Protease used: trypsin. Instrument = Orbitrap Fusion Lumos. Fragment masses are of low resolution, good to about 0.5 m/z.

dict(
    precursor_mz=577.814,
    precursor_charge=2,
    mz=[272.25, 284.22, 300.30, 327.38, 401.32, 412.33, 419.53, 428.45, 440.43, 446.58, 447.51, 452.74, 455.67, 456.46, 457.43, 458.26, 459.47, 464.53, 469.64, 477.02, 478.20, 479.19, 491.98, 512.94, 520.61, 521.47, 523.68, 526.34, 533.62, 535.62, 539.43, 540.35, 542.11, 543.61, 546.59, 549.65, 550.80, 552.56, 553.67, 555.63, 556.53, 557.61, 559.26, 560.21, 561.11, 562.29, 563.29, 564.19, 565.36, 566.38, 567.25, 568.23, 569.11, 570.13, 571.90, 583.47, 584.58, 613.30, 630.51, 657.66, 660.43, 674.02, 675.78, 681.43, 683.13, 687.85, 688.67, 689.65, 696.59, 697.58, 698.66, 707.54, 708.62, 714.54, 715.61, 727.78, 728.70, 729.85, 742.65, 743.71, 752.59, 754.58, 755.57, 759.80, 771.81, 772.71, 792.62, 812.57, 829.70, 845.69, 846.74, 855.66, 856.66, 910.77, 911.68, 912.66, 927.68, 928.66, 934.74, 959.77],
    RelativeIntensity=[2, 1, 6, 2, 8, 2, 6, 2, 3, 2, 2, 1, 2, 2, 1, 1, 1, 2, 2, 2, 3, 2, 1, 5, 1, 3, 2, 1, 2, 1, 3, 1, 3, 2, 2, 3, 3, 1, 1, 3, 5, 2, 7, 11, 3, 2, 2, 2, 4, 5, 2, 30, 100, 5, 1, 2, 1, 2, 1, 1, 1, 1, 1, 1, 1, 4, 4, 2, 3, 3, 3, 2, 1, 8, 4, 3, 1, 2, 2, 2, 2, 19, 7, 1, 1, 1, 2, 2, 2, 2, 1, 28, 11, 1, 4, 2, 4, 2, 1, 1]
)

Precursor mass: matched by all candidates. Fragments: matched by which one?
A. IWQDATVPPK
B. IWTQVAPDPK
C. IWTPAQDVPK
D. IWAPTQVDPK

It is C, IWTPAQDVPK. Count the b and y ions that match: 9 for A, 8 for B, 12 for C and 9 for D.

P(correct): 99%
Assigned peaks: 754.58 -> y(7) | 855.66 -> y(8) | 300.30 -> b(2) | 401.32 -> b(3) | 911.68 -> b(8) | 440.43 -> y(4)-H2O | 569.11 -> parent-H2O++ | 755.57 -> y(7) M+1 | 856.66 -> y(8) M+1 | 912.66 -> b(8) M+1